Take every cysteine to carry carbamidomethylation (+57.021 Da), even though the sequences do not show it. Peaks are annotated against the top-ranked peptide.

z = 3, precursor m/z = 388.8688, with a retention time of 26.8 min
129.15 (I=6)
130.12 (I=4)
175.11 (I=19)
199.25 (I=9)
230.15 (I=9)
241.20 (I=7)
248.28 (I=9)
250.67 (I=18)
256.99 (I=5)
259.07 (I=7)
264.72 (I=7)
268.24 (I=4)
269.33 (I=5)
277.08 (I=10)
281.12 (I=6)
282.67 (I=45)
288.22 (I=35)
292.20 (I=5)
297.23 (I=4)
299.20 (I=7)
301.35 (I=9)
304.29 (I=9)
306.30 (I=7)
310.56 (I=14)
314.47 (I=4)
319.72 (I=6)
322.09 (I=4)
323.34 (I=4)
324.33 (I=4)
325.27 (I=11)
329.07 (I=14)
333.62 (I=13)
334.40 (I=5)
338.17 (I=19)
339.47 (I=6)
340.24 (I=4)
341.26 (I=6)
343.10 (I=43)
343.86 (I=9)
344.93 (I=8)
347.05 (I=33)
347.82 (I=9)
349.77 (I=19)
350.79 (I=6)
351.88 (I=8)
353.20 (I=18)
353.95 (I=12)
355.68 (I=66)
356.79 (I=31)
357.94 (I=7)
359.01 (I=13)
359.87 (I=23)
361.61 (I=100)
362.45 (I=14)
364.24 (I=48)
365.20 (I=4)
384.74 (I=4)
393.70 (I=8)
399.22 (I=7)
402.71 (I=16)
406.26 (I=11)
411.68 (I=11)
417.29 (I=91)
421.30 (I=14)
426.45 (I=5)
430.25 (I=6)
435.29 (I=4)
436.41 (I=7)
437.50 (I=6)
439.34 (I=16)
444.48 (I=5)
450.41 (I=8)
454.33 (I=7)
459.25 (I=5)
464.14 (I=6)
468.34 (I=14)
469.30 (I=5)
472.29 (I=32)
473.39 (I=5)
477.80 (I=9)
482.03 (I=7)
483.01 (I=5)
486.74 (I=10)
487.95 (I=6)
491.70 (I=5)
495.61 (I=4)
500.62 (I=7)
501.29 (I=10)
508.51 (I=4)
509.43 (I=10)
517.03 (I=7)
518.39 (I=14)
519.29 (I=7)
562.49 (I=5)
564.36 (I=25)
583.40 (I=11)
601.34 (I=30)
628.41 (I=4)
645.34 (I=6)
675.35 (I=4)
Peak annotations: {"175.11": "y1 +R", "288.22": "y2 +L", "417.29": "y3 +E", "564.36": "y4 +M(ox)", "282.67": "y4 2+", "347.05": "y5 2+ +E", "411.68": "y6 2+ +E", "468.34": "y7 2+ +L", "230.15": "b2 +KT", "343.10": "b3 +L", "472.29": "b4 +E", "601.34": "b5 +E", "301.35": "b5 2+", "439.34": "b7 2+ +M(ox)E", "399.22": "y3-H2O", "325.27": "b3-H2O", "473.39": "b4 isotope"}
Matches: {"KTLEEM(ox)ELR": "99%"}
Molecular formula: C48H85N13O18S | Matched intensity: 33% | Measured neutral mass: 1163.585 Da

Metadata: The study covers Mus musculus and Rattus norvegicus. Experimental condition: material: brain membrane fraction; treatment: affinity purification with anti-NRX1A; method: Orbitrap Elite, CID top10. The proteins were cleaved with trypsin. For these spectra the fragmentation method was CID. The fragment scans are low resolution (about ±0.5 m/z).